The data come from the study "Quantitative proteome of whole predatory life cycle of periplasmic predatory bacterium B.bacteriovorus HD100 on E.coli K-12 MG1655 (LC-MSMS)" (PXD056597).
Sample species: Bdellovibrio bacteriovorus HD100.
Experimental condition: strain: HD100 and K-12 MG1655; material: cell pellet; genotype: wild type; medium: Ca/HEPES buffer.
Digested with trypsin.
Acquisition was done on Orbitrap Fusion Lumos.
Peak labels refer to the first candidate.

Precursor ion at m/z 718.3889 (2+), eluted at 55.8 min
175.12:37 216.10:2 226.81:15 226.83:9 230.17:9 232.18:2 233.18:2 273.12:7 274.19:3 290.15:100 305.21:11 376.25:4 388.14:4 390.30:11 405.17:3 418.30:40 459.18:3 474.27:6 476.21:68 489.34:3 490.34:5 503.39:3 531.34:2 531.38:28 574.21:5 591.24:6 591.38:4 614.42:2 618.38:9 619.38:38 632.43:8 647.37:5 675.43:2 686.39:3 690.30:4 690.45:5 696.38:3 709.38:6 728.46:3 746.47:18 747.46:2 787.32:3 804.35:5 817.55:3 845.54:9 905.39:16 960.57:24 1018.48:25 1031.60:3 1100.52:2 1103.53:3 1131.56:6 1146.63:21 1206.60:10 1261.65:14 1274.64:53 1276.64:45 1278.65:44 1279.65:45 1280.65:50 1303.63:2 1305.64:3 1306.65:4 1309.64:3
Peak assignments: 175.12 (y_1); 290.15 (y_2); 405.17 (y_3); 476.21 (y_4); 591.24 (y_5); 690.30 (y_6); 804.35 (y_7); 905.39 (y_8); 1018.48 (y_9); 418.30 (b_1); 531.38 (b_2); 632.43 (b_3); 746.47 (b_4); 845.54 (b_5); 960.57 (b_6); 1031.60 (b_7); 1146.63 (b_8); 1261.65 (b_9); 273.12 (y_2-17); 388.14 (y_3-17); 459.18 (y_4-17); 574.21 (y_5-17); 787.32 (y_7-17); 614.42 (b_3-18); 728.46 (b_4-18); 390.30 (a_1); 503.39 (a_2); 817.55 (a_5); 709.38 (parent-18(2+)); 216.10 (int. TN); 305.21 (cleaved tag)
Top hit: [TMTpro]-LITNVDADDR
Est. probability: 99%
PTMs: a TMTpro tag on the N-terminus; Matched intensity: 55%; From protein: Cell wall-binding protein associated metalloendopeptidase (Bd0398, Q6MQR2); Taxon: Bdellovibrio bacteriovorus; Neutral mass: 1434.763 Da